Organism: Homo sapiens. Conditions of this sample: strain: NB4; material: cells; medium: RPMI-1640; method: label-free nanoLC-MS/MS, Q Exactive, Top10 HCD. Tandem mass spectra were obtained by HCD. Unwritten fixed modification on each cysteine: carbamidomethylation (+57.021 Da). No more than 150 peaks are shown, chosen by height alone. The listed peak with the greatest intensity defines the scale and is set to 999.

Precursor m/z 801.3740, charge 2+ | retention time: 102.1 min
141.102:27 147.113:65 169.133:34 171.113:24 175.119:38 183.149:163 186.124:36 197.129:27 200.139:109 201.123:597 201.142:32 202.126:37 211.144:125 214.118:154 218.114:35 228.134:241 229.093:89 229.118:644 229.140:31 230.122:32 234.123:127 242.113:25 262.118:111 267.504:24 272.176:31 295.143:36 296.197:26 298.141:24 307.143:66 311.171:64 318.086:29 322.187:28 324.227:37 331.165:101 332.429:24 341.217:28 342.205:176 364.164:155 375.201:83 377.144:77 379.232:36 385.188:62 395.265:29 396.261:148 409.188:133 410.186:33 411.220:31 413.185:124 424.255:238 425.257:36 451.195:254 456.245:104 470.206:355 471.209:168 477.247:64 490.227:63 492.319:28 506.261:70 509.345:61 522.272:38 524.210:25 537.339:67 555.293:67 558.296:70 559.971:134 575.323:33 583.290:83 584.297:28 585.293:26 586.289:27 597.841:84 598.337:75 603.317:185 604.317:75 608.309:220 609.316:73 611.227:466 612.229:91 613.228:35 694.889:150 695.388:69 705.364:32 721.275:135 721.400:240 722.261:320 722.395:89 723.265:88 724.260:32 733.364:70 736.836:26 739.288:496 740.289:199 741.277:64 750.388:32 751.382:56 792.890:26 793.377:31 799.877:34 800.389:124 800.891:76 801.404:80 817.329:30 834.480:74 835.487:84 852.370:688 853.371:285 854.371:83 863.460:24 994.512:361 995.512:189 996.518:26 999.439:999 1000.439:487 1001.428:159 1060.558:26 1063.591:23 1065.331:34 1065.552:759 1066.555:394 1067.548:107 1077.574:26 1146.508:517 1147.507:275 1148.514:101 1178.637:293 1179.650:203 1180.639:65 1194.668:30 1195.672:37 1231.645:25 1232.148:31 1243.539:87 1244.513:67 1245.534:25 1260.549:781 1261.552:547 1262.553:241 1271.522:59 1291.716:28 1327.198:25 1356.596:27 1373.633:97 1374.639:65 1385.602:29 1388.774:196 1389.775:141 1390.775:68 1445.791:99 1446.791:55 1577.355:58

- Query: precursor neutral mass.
  The neutral mass is 1600.733 Da, from (m/z − 1.00728) × 2.

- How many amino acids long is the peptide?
  The peptide is 13 residues long.

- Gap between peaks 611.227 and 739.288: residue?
  Spacing 128.061 -> glutamine (Q), residue mass 128.059.

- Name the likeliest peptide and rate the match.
  DLINFFIQCSGCK
Confidence: near certain

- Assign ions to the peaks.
  147.11 -> y1; 307.14 -> y2; 364.16 -> y3; 451.20 -> y4; 611.23 -> y5; 739.29 -> y6; 852.37 -> y7; 999.44 -> y8; 1146.51 -> y9; 1260.55 -> y10; 1373.63 -> y11; 229.12 -> b2; 342.21 -> b3; 456.25 -> b4; 603.32 -> b5; 750.39 -> b6; 863.46 -> b7; 721.28 -> y6-H2O; 722.26 -> y6-NH3; 1356.60 -> y11-NH3; 586.29 -> b5-NH3; 201.12 -> a2; 575.32 -> a5; 200.14 -> int(IN-CO); 228.13 -> int(IN); 234.12 -> int(NF-CO); 262.12 -> int(NF); 295.14 -> int(FF); 341.22 -> int(LIN); 375.20 -> int(INF); 409.19 -> int(NFF); 522.27 -> int(INFF); 201.14 -> int(IN-CO) isotope; 202.13 -> a2 isotope; 229.14 -> int(IN) isotope; 230.12 -> b2 isotope; 604.32 -> b5 isotope; 612.23 -> y5 isotope; 613.23 -> y5 2nd isotope; 723.27 -> y6-NH3 isotope; 740.29 -> y6 isotope; 853.37 -> y7 isotope; 854.37 -> y7 2nd isotope; 1000.44 -> y8 isotope; 1147.51 -> y9 isotope; 1148.51 -> y9 2nd isotope; 1261.55 -> y10 isotope; 1262.55 -> y10 2nd isotope; 1374.64 -> y11 isotope

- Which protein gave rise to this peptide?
  Cohesin subunit SA-2 (STAG2, Q8N3U4), residues 116 to 128.